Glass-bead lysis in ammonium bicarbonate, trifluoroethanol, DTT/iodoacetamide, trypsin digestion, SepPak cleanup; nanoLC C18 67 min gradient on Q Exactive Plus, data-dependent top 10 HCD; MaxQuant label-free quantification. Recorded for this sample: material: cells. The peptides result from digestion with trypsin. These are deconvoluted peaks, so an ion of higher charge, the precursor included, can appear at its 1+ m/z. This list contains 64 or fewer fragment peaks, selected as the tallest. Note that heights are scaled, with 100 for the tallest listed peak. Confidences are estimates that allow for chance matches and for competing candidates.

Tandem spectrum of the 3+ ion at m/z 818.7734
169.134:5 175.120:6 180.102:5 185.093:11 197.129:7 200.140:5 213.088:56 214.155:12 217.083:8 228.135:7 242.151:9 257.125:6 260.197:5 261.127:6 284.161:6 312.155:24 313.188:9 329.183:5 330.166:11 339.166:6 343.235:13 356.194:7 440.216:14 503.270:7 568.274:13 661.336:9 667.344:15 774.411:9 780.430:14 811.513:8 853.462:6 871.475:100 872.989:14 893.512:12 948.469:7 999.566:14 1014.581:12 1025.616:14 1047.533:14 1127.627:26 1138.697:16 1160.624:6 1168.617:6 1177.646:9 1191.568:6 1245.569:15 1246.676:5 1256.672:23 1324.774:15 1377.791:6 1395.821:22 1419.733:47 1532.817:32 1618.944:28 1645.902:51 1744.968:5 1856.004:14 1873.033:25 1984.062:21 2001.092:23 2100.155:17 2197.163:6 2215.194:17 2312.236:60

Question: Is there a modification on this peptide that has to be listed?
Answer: Yes, this peptide carries carbamidomethylation on C20.

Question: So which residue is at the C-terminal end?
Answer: It is lysine (K).

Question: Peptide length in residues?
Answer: It contains 23 residues.

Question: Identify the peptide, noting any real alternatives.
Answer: AAPDVQQVLLYEGAKPLGTC[+57.0215]PVK
Conf.: 0.99

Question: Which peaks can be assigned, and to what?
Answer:
ion	m/z
internal PV-CO	169.134
internal PD-CO	185.093
internal PV	197.129
internal AK	200.140
internal PD	213.088
internal VQ	228.135
internal QQ	257.125
internal PDV	312.155
y3	343.235
internal VQQ	356.194
internal PDVQ	440.216
y4	503.270
internal PDVQQ	568.274
y6	661.336
internal PDVQQV	667.344
y8-H2O	853.462
y8	871.475
y16++	872.989
y9	999.566
b20-H2O++	1047.533
y11	1127.627
y12	1256.672
y13	1419.733
y14	1532.817
y15	1645.902
y16	1744.968
y17-NH3	1856.004
y17	1873.033
y18-NH3	1984.062
y18	2001.092
y19	2100.155
y20-H2O	2197.163
y20	2215.194
y21	2312.236

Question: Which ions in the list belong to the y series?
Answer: y3, y4, y6, y8, y9, y11, y12, y13, y14, y15, y16, y17, y18, y19, y20 and y21.

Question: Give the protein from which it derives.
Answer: Bacterial Ig-like domain-containing protein (SRIMR7_37195, A0ABY3ZBY2), residues 161 to 183.

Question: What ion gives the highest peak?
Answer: m/z 871.475 is y8: the last 8 residues (PLGTCPVK), charge 1+.

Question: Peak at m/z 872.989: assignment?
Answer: That's y16++ at m/z 872.989, in other words the last 16 residues (VLLYEGAKPLGTCPVK), charge 2+.